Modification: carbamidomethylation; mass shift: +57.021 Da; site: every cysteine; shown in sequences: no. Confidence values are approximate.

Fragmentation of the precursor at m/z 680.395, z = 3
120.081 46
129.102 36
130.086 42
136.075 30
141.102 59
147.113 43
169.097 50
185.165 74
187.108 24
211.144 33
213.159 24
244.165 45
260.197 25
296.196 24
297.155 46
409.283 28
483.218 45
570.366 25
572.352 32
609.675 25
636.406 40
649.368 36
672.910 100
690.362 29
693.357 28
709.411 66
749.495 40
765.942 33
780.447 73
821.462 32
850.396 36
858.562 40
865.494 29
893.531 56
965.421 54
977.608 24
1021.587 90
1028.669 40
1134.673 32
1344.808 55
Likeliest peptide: VLPAQGEPLIQLAHNLGLR
Confidence: firm
Modified residues: none; Matched intensity: 54%; Backbone bonds with an ion: 10 of 18; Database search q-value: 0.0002; Protein match: DNA-directed RNA polymerase, mitochondrial (Polrmt, Q8BKF1); Residues: 461-479; Organism: Mus musculus; Neutral mass: 2038.163 Da; Order not shown by the fragments: V1-L2, A4-Q5, G6-E7, P8-L9, N15-R19
Peaks accounted for: y5 572.352, y6 709.411, y7 780.447, y8 893.531, y9 1021.587, y10 1134.673, y12 1344.808, y12²⁺ 672.910, y14²⁺ 765.942, y16²⁺ 865.494, y17³⁺ 609.675, b2 213.159, y15-NH3²⁺ 821.462, a2 185.165, int PA-CO 141.102, int PA 169.097, int PAQ 297.155, int PAQGE 483.218
Likely also present: LPVVIGGLLDVDCSEDVIK, 3+, precursor 681.03. Ions: y1 147.113, b2 211.144, y2 260.197, b4 409.283, b7 636.406, y6 690.362, b8 749.495, y7 850.396, y8 965.421, b10 977.608

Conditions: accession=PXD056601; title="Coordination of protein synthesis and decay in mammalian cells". Source species: Mus musculus. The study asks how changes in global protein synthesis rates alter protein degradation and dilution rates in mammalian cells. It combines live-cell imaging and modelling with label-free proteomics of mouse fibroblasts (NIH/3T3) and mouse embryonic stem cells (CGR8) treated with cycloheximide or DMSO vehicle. The enzyme used for digestion was trypsin. Fragment spectra were generated by HCD and measured on Orbitrap Exploris 480.